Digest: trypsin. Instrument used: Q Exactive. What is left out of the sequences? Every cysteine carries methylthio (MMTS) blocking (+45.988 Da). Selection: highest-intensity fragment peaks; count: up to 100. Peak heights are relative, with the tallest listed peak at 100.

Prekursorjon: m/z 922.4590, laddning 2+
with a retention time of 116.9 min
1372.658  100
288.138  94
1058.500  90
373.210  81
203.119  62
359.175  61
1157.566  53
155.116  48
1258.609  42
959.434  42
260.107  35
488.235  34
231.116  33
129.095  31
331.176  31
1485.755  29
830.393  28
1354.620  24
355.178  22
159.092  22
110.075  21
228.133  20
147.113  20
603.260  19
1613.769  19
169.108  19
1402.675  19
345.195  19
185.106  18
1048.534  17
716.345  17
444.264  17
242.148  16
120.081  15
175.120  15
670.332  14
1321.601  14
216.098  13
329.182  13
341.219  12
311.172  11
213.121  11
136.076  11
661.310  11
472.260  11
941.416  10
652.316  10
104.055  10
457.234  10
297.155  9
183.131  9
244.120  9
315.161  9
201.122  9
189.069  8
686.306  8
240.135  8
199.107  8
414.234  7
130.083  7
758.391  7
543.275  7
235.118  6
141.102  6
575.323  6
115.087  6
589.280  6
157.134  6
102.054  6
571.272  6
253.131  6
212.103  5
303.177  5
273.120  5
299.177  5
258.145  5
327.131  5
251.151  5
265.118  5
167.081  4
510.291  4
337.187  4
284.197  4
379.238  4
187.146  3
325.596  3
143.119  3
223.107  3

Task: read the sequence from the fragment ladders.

In neutral form, the 2+ precursor at m/z 922.4590 has a mass of 1842.903 Da.

y series, reading in from the C-terminus, initial value water plus a proton (19.018):
y1 147.113: +128.095 = K
y3 373.210: +226.097 = possibly E + P (order not shown)
y4 488.235: +115.025 = D
y5 603.260: +115.025 = D
y6 716.345: +113.085 = L/I
y7 830.393: +114.048 = N
y8 959.434: +129.041 = E
y9 1058.500: +99.066 = V
y10 1157.566: +99.066 = V
y11 1258.609: +101.043 = T
y12 1372.658: +114.049 = N
y13 1485.755: +113.097 = L/I
Last y ion to MH+: 358.16 = a stretch of undetermined residues

b series, N-terminal residue first, counted from a proton (1.007):
b2 231.116: +230.109 = possibly E + T, or M + V (order not shown)
b3 288.138: +57.022 = G
b4 359.175: +71.037 = A
b5 472.260: +113.085 = L/I

Putting the steps together: [230.109]GALNTVVENLDD[226.097]K. This is not a full sequence. L is written for L/I.

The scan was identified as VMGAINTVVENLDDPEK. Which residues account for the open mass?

VM accounts for the 230.109 gap (calc. 230.109).
PE accounts for the 226.097 gap (calc. 226.095).
Calculated mass 1842.903 Da; observed 1842.903 Da.

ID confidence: confident
Explained peaks: 102.054 (immonium E) | 104.055 (immonium M) | 147.113 (y1) | 189.069 (int(MG)) | 201.122 (int(TV)) | 203.119 (a2) | 216.098 (int(NT)) | 228.133 (int(IN)) | 231.116 (b2) | 242.148 (int(GAI)) | 258.145 (y2-H2O) | 260.107 (int(MGA)) | 288.138 (b3) | 311.172 (int(INT-H2O)) | 329.182 (int(INT)) | 359.175 (b4) | 373.210 (y3) | 414.234 (int(NTVV)) | 444.264 (a5) | 472.260 (b5) | 488.235 (y4) | 603.260 (y5) | 670.332 (b7-NH3) | 716.345 (y6) | 830.393 (y7) | 941.416 (y8-H2O) | 959.434 (y8) | 1058.500 (y9) | 1157.566 (y10) | 1258.609 (y11) | 1372.658 (y12) | 1485.755 (y13)